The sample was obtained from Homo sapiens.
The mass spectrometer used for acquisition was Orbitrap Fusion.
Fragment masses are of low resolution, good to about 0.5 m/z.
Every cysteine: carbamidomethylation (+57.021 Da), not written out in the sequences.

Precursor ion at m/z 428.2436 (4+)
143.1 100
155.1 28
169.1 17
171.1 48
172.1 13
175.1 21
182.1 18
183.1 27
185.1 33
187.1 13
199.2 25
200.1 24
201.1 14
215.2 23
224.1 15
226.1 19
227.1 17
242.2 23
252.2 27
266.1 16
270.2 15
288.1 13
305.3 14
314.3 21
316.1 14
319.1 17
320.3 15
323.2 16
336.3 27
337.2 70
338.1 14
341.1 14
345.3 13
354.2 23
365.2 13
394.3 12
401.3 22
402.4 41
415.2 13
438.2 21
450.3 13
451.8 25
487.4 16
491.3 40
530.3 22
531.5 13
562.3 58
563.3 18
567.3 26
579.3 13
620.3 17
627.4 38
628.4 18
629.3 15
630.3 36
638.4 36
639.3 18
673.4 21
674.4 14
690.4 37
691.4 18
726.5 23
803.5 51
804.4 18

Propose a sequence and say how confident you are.
SK(+8.01)VDEAVAVLQAHQAK(+8.01)
Est. probability: 99%

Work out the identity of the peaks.
155.1,y1
224.1,b2
226.1,y2
323.2,b3
337.2,y3-NH3
354.2,y3
402.4,y7++
438.2,b4
451.8,y8++
487.4,y9++
491.3,y4
562.3,y5
563.3,y5 M+1
567.3,b5
620.3,b6-H2O
638.4,b6
639.3,b6 M+1
690.4,y6
691.4,y6 M+1
803.5,y7
804.4,y7 M+1

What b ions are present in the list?
b2, b3, b4, b5 and b6.

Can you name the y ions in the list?
y1, y2, y3, y4, y5, y6, y7, y8 and y9.

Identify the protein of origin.
Polyadenylate-binding protein 1 (PABPC1, P11940), residues 605 to 620 (other genes whose proteins hold it: 1).